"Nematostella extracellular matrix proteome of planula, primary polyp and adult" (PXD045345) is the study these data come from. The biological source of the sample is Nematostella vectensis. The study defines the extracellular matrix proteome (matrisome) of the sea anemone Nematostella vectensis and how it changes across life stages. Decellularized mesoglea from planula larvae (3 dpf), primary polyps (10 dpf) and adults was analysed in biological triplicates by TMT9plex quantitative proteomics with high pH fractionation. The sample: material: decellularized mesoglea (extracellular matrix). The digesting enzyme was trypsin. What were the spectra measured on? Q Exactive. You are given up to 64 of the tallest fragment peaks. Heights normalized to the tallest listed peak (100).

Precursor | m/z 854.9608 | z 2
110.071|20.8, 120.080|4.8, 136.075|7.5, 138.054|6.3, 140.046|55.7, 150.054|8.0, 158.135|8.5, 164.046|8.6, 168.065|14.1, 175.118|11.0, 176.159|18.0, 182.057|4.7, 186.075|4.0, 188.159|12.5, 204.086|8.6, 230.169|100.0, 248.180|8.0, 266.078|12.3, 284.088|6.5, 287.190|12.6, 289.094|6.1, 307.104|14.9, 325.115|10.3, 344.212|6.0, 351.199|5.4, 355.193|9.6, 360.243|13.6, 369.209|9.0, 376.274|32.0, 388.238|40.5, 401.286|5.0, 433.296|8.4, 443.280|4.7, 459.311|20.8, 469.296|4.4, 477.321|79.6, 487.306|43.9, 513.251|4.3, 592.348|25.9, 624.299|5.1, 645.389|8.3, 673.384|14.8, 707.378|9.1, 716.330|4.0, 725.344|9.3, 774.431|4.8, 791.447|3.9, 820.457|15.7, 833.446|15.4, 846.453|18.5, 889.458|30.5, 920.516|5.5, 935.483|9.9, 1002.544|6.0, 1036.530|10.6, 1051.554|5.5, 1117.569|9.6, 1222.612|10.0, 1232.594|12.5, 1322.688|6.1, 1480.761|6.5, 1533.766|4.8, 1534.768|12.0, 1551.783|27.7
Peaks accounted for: 230.169 is cleaved tag; 287.190 is b1; 360.243 is a2; 376.274 is y1; 388.238 is b2; 459.311 is a3; 469.296 is b3-H2O; 477.321 is y2; 487.306 is b3; 592.348 is y3; 645.389 is a4; 673.384 is b4; 707.378 is y4; 774.431 is b5; 820.457 is y5; 846.453 is prec-NH3^2; 889.458 is b6; 935.483 is y6; 1002.544 is b7; 1036.530 is y7; 1117.569 is b8; 1222.612 is y8; 1232.594 is b9
Interpretation: (tmt)-GTVWTDIDDTK(tmt) [almost certain]
Mods: a TMT 6/10/11-plex tag on the N-terminus and a TMT 6/10/11-plex tag on K11
Molecular formula: C70[13C]8H123N15[15N]2O25
Monoisotopic mass: 1707.9085 Da
Precursor error: -0.9 ppm
Backbone bonds with an ion: 10 of 10
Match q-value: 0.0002
Taxon: Nematostella vectensis
Order not shown by the fragments: none